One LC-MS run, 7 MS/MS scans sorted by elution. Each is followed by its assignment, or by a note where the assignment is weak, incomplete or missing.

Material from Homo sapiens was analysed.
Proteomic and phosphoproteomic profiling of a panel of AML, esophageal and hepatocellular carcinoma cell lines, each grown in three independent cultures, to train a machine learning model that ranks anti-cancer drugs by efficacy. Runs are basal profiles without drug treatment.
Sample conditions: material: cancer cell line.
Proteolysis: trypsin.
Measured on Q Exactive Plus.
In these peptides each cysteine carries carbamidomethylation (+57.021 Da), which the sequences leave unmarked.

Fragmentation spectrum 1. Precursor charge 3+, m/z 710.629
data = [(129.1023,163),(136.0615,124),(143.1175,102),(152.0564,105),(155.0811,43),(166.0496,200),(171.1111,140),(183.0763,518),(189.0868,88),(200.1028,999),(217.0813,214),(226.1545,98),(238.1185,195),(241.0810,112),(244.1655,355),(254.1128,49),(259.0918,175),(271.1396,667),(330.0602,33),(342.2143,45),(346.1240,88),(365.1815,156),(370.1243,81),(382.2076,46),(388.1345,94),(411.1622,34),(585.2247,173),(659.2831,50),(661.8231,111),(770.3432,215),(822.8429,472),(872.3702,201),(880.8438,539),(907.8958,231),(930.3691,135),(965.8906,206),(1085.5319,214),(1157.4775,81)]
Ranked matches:
  AQAVSEEEEEEEGKSSS[+79.9663]PK, probability 85%
  AQAVSEEEEEEEGKS[+79.9663]SSPK, probability 5%
  AQAVSEEEEEEEGKSS[+79.9663]SPK, probability 5%
Same sequence; the site is what is uncertain.
Mods: phosphorylation on S17; Bond coverage: 8 of 18; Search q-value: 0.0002; Order not shown by the fragments: A1-Q2, S5-E9, G13-K14, P18-K19
Ions assigned (best match): y2+ = 244.1655, y3+ = 411.1622, y5+ = 585.2247, y7+ = 770.3432, y10+ = 1157.4775, y15++ = 880.8438, y16++ = 930.3691, y17++ = 965.8906, b2+ = 200.1028, b3+ = 271.1396, y1-H2O+ = 129.1023, y2-H2O+ = 226.1545, b2-NH3+ = 183.0763, b3-NH3+ = 254.1128, int. AV-CO = 143.1175, int. AV = 171.1111, int. SE-CO = 189.0868, int. SE = 217.0813, int. EE-H2O = 241.0810, int. EE = 259.0918, int. SEE = 346.1240, int. EEE-H2O = 370.1243, int. EEE = 388.1345

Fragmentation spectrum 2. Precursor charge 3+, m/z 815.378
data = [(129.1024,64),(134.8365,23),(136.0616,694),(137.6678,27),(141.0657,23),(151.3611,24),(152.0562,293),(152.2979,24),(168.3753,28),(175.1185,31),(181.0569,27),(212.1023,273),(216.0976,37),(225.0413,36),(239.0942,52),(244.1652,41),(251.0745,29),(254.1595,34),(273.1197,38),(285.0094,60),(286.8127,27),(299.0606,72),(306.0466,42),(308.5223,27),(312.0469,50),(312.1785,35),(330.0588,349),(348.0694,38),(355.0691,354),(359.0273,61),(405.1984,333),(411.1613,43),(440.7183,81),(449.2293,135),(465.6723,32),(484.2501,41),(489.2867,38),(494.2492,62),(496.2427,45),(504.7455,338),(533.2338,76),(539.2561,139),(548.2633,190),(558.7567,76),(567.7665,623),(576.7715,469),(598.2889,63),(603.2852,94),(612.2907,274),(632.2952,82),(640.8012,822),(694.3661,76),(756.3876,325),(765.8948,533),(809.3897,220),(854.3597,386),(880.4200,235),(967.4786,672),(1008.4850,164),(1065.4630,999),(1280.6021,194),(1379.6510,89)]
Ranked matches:
  REHASIDAQSGAGVPNPSTSAS[+79.9663]PK, probability 85%
  REHASIDAQSGAGVPNPSTS[+79.9663]ASPK, probability 5%
Same sequence; the site is what is uncertain.
Mods: phosphorylation on S22; Bond coverage: 13 of 23; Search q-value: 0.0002; Order not shown by the fragments: R1-A4, S5-I6, P15-N16, P17-A21, P23-K24
Ions assigned (best match): y2+ = 244.1652, y3+ = 411.1613, y8+ = 854.3597, y10+ = 1065.4630, y10++ = 533.2338, b4+ = 494.2492, b6+ = 694.3661, b7+ = 809.3897, b7++ = 405.1984, b8+ = 880.4200, b8++ = 440.7183, b9+ = 1008.4850, b9++ = 504.7455, b10++ = 548.2633, b11++ = 576.7715, b12++ = 612.2907, b13+ = 1280.6021, b13++ = 640.8012, b14+ = 1379.6510, y1-H2O+ = 129.1024, y8-H3PO4+ = 756.3876, y10-H3PO4+ = 967.4786, y10-H3PO4++ = 484.2501, b10-H2O++ = 539.2561, b11-H2O++ = 567.7665, b12-H2O++ = 603.2852, b13-NH3++ = 632.2952, int. PN = 212.1023, int. QS = 216.0976, int. QSG = 273.1197

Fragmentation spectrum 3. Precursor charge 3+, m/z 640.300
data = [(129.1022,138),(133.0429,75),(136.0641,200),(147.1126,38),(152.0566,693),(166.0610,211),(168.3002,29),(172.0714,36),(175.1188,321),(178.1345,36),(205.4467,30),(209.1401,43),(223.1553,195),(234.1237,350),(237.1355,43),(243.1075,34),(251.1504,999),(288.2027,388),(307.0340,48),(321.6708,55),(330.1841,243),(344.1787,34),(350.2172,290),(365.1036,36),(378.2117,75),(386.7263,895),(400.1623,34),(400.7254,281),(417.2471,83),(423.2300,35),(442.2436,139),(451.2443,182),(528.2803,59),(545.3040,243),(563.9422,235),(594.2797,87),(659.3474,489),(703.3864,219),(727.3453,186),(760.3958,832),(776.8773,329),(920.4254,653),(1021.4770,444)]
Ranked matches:
  LHVGNIS[+79.9663]PTCTNQELR, probability 99%
Mods: phosphorylation on S7; Bond coverage: 10 of 15; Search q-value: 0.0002; Order not shown by the fragments: L1-H2, G4-P8
Ions assigned: y1+ = 175.1188, y2+ = 288.2027, y3+ = 417.2471, y4+ = 545.3040, y5+ = 659.3474, y6+ = 760.3958, y7+ = 920.4254, y8+ = 1021.4770, b2+ = 251.1504, b3+ = 350.2172, y4-NH3+ = 528.2803, y10-H3PO4++ = 594.2797, b7-H3PO4+ = 703.3864, b8-H3PO4++ = 400.7254, b9-H3PO4++ = 451.2443, a2+ = 223.1553, int. GN = 172.0714, int. HV-CO = 209.1401, int. HV = 237.1355, int. NQ = 243.1075, C(cam) immonium = 133.0429

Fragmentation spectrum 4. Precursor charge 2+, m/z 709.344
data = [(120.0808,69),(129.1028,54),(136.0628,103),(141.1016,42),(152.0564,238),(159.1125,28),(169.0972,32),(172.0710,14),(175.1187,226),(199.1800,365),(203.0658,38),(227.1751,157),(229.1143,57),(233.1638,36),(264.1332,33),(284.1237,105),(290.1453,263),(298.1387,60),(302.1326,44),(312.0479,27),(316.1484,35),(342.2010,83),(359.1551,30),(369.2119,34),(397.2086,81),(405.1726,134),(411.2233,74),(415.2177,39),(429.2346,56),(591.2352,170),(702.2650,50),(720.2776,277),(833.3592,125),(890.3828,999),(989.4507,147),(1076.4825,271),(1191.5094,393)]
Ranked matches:
  ILDSVGIEADDDR, probability 99%
Mods: none; Bond coverage: 10 of 12; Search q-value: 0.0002; Order not shown by the fragments: A9-D10
Ions assigned: y1+ = 175.1187, y2+ = 290.1453, y3+ = 405.1726, y5+ = 591.2352, y6+ = 720.2776, y7+ = 833.3592, y8+ = 890.3828, y9+ = 989.4507, y10+ = 1076.4825, y11+ = 1191.5094, b2+ = 227.1751, b3+ = 342.2010, b4+ = 429.2346, y6-H2O+ = 702.2650, b4-H2O+ = 411.2233, a2+ = 199.1800, int. DS = 203.0658, int. DSV-H2O = 284.1237, int. LDS-H2O = 298.1387, int. DSV = 302.1326, int. LDS = 316.1484, int. DSVG = 359.1551, int. LDSV = 415.2177

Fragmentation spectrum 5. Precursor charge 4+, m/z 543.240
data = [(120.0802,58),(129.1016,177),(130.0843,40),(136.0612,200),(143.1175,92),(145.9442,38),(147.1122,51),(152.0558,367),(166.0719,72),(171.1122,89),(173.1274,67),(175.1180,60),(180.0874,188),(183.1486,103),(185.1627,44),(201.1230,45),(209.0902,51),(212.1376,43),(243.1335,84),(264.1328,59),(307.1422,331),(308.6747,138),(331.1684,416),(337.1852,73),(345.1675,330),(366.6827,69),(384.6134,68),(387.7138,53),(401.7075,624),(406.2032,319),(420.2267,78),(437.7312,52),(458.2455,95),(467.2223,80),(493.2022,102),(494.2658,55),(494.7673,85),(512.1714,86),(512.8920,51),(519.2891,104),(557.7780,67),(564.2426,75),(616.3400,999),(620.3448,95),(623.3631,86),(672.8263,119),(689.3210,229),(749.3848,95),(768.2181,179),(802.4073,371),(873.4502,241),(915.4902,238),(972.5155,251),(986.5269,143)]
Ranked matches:
  KT[+79.9663]SDANETEDHLESLICK, probability 60%
  KTS[+79.9663]DANETEDHLESLICK, probability 30%
Same sequence; the site is what is uncertain.
Ions assigned (best match): y1+ = 147.1122, y2+ = 307.1422, y3+ = 420.2267, y5+ = 620.3448, y6+ = 749.3848, y9++ = 557.7780, y11++ = 672.8263, b4+ = 512.1714, y1-H2O+ = 129.1016, y1-NH3+ = 130.0843, y6-NH3++ = 366.6827, b2-H3PO4+ = 212.1376

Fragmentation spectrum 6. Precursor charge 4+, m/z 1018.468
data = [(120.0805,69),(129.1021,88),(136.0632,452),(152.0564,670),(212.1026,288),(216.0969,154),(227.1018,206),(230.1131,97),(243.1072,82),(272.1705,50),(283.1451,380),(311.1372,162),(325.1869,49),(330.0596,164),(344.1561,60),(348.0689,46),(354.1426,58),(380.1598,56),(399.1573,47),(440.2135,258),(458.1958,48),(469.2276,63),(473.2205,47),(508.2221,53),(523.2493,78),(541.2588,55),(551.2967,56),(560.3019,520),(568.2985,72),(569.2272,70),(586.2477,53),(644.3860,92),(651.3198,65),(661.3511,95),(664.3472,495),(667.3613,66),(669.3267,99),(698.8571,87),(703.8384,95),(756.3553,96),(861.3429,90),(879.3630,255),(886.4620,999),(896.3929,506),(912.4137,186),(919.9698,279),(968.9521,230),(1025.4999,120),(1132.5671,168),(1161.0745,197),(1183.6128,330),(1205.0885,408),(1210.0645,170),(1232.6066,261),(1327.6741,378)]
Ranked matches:
  FYSQQNQPNLDTQSGPESLLNSQS[+79.9663]PESKPQTPSQTK, probability 85%
Mods: phosphorylation on S24; Bond coverage: 10 of 35; Order not shown by the fragments: F1-Y2, S3-Q7, P8-S18, N21-S24, P25-E26, S27-K28, P29-Q30, P32-K36
Ions assigned: y5+ = 560.3019, y6+ = 661.3511, y8+ = 886.4620, y10++ = 551.2967, y12+ = 1327.6741, y12++ = 664.3472, y16++ = 912.4137, y17++ = 968.9521, y18++ = 1025.4999, b2+ = 311.1372, b7+ = 896.3929, y1-H2O+ = 129.1021, y13-H3PO4++ = 698.8571, y17-H3PO4++ = 919.9698, y23-H3PO4++ = 1205.0885, b3-H2O+ = 380.1598, b4-H2O+ = 508.2221, b7-NH3+ = 879.3630, a2+ = 283.1451, int. PN = 212.1026, int. SQ = 216.0969, int. PE = 227.1018, int. TQ = 230.1131, int. QN = 243.1072, int. PNL = 325.1869, int. SQQ = 344.1561, int. PNLD = 440.2135, int. SQQN = 458.1958, int. PNLDT = 541.2588, F immonium = 120.0805

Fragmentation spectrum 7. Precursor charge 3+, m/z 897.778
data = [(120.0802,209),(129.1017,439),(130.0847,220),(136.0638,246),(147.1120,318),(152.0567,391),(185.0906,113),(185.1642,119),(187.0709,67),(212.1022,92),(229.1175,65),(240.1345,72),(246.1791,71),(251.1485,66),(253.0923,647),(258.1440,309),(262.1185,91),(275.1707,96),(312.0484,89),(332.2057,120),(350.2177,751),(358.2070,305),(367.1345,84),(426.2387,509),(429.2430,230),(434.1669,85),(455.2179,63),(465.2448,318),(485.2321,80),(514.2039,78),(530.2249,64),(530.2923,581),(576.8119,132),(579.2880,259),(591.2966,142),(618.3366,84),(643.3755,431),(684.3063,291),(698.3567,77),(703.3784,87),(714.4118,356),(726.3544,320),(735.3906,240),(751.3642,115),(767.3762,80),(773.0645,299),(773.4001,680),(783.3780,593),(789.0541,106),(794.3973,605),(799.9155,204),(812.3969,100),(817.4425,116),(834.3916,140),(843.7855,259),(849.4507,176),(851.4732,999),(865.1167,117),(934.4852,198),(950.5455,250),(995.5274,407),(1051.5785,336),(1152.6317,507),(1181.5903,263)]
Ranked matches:
  VIHDNFGIVEGLM[+15.9949]TTVHAITAT[+79.9663]QK, probability 95%
Mods: oxidation on M13 and phosphorylation on T22; Bond coverage: 10 of 23; Order not shown by the fragments: V1-H3, I8-V9, E10-G11, L12-H17, A18-T22
Ions assigned: y1+ = 147.1120, y2+ = 275.1707, y7+ = 812.3969, b3+ = 350.2177, b4+ = 465.2448, b5+ = 579.2880, b6+ = 726.3544, b7+ = 783.3780, b9+ = 995.5274, b11+ = 1181.5903, b11++ = 591.2966, y1-H2O+ = 129.1017, y1-NH3+ = 130.0847, y2-NH3+ = 258.1440, y3-H3PO4+ = 358.2070, y4-H3PO4+ = 429.2430, y5-H3PO4+ = 530.2923, y6-H3PO4+ = 643.3755, y7-H3PO4+ = 714.4118, y8-H3PO4+ = 851.4732, y8-H3PO4++ = 426.2387, y9-H3PO4+ = 950.5455, y10-H3PO4+ = 1051.5785, y11-H3PO4+ = 1152.6317, y14-H3PO4++ = 735.3906, y15-H3PO4++ = 799.9155, y16-H3PO4++ = 849.4507, b3-H2O+ = 332.2057, a2+ = 185.1642, a6+ = 698.3567, parent-H3PO4+++ = 865.1167, int. EG = 187.0709, int. VE = 229.1175, int. IH = 251.1485, int. HD = 253.0923, int. NF = 262.1185, int. HDN = 367.1345, int. DNFG = 434.1669, int. HDNF = 514.2039, F immonium = 120.0802